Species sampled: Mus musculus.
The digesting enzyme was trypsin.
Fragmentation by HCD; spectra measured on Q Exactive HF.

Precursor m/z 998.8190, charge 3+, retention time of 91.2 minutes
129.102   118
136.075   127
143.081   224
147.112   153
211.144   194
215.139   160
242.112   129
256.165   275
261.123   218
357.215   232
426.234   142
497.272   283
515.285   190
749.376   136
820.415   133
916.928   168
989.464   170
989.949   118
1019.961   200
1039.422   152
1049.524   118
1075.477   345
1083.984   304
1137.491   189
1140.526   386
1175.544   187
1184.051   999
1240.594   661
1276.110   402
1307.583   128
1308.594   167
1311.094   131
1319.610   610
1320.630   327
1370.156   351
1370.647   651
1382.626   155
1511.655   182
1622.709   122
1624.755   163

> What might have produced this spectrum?
AALTSALSIQNYHLECTETQAWMREK
Confidence: 0.99

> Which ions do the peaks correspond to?
147.112 is y1, 749.376 is y5, 820.415 is y6, 1049.524 is y8, 1382.626 is y11, 1511.655 is y12, 1624.755 is y13, 1019.961 is y16(2+), 1083.984 is y17(2+), 1140.526 is y18(2+), 1184.051 is y19(2+), 1240.594 is y20(2+), 1276.110 is y21(2+), 1319.610 is y22(2+), 1370.156 is y23(2+), 143.081 is b2, 256.165 is b3, 357.215 is b4, 515.285 is b6, 129.102 is y1-H2O, 1075.477 is y17-NH3(2+), 1175.544 is y19-NH3(2+), 1311.094 is y22-NH3(2+), 426.234 is b5-H2O, 497.272 is b6-H2O, 215.139 is LT internal, 136.075 is immonium Y, 1370.647 is y23(2+) isotope